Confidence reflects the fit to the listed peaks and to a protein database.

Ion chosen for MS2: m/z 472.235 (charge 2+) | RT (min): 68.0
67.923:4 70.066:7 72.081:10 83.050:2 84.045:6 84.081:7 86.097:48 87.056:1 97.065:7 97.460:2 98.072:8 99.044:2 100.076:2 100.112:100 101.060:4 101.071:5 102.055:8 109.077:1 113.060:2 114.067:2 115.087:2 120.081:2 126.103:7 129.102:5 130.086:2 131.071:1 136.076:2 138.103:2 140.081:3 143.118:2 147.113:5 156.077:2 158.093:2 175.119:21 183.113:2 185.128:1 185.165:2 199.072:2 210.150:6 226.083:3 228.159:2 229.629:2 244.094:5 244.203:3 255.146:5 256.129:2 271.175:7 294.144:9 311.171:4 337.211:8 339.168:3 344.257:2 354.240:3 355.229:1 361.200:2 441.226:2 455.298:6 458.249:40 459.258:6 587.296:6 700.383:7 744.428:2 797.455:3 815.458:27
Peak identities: 175.119 (y1+ +R), 361.200 (y2+ +W), 458.249 (y3+ +P), 587.296 (y4+ +E), 700.383 (y5+ +L), 244.094 (b2+ +EN), 158.093 (y1-NH3+), 441.226 (y3-NH3+), 226.083 (b2-H2O+), 339.168 (b3-H2O+), 102.055 (a1+), 70.066 (immonium P), 84.045 (immonium E-H2O), 86.097 (immonium L/I), 87.056 (immonium N)
Likeliest peptide: ENLEPWR
Confidence in the match: secure, 99%
Other contenders: none
Matched intensity: 35%
Bond coverage: 5 of 6
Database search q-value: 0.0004
Species: Chlamydomonas reinhardtii
Stretches of unproven order: E1-N2

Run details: Source organism: Chlamydomonas reinhardtii. Protein digestion was performed with trypsin. Spectrometer: Orbitrap Fusion.